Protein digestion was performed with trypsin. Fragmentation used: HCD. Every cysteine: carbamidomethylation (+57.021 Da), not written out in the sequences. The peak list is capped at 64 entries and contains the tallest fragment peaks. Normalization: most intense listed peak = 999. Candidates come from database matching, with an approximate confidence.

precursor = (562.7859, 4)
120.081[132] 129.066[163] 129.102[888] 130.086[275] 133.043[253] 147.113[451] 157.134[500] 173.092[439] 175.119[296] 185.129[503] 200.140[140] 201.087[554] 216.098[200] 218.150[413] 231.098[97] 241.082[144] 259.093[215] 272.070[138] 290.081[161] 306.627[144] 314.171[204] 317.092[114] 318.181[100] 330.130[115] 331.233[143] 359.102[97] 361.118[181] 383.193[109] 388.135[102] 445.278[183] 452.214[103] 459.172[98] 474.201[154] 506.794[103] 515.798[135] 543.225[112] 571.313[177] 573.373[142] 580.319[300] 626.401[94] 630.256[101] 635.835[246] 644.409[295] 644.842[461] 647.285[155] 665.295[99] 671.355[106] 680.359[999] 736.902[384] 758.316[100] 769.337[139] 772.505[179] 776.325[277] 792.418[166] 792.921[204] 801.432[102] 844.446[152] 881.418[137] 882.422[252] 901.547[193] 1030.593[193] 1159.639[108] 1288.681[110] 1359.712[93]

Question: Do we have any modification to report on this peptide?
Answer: No, there is none to report.

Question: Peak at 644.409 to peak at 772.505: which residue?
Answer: The interval measures 128.096 and matches lysine (K), residue mass 128.095.

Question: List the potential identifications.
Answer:
  IAECSSQLAEEEEKAKNLAK (confidence 99%)

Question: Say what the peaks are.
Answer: y1-H2O (129.10), y1-NH3 (130.09), immonium C(cam) (133.04), y1 (147.11), a2 (157.13), int. AE-CO (173.09), b2 (185.13), y2-H2O (200.14), int. AE (201.09), int. SQ (216.10), y2 (218.15), int. EE-CO (231.10), int. EE-H2O (241.08), int. EE (259.09), int. EC-H2O (272.07), int. EC (290.08), b3 (314.17), int. AEE (330.13), y3 (331.23), int. AEC (361.12), int. EEE (388.14), y4 (445.28), int. AEEE (459.17), b4 (474.20), y9-H2O^2 (506.79), y9^2 (515.80), b5-H2O (543.23), y10-H2O^2 (571.31), y5 (573.37), y10^2 (580.32), b6-H2O (630.26), y11-H2O^2 (635.84), y6 (644.41), y11^2 (644.84), y12-H2O^2 (671.36), y12^2 (680.36), y13^2 (736.90), b7-H2O (758.32), y7 (772.51), b7 (776.33), y14-NH3^2 (792.42), y14-NH3^2 isotope (792.92), y15^2 (844.45), y8 (901.55), y9 (1030.59), y10 (1159.64), y11 (1288.68), y12 (1359.71)

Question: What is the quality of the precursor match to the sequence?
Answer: Compared with the calculated m/z (562.7836), the error amounts to +4.1 ppm.

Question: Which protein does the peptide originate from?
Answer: Myosin-10 (MYH10, P35580), residues 1008 to 1027.

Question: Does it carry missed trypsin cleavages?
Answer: The chain stayed uncut after K14 and K16, which makes 2.

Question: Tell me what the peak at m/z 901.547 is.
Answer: The peak at m/z 901.547 is assigned to y8, which represents the last 8 residues (EKAKNLAK), charge 1+.